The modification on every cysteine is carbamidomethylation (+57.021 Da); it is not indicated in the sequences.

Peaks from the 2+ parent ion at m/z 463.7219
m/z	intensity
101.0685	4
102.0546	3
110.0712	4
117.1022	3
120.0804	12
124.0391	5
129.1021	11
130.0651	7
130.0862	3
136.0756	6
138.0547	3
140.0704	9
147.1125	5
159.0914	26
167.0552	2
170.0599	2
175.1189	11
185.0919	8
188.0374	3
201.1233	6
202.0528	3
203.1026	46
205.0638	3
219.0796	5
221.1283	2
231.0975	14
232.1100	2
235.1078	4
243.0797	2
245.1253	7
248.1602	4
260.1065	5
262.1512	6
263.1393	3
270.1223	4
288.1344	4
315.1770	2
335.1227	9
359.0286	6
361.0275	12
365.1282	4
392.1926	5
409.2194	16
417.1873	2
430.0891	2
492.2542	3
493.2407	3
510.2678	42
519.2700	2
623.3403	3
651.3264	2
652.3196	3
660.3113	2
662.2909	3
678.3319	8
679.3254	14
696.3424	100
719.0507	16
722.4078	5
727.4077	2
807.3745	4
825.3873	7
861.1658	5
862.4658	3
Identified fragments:
- 175.1189: y1
- 262.1512: y2
- 409.2194: y3
- 510.2678: y4
- 696.3424: y5
- 825.3873: y6
- 231.0975: b2
- 245.1253: y2-17
- 392.1926: y3-17
- 492.2542: y4-18
- 493.2407: y4-17
- 678.3319: y5-18
- 679.3254: y5-17
- 807.3745: y6-18
- 203.1026: a2
- 235.1078: FS internal
- 270.1223: WT-18 internal
- 288.1344: WT internal
- 102.0546: imm. E
- 120.0804: imm. F
- 159.0914: imm. W
Proposed peptide: TEWTFSR [very strong, 99%]
PTMs: none; Precursor mass error: -0.1 ppm; Bond coverage: 6 of 6; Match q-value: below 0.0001; From protein: lactoylglutathione lyase (g.30425, A0A1B6FGH2); Location: 85-91; Order not shown by the fragments: none

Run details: The protein sample was treated with trypsin for digestion. Acquired on Orbitrap Fusion Lumos.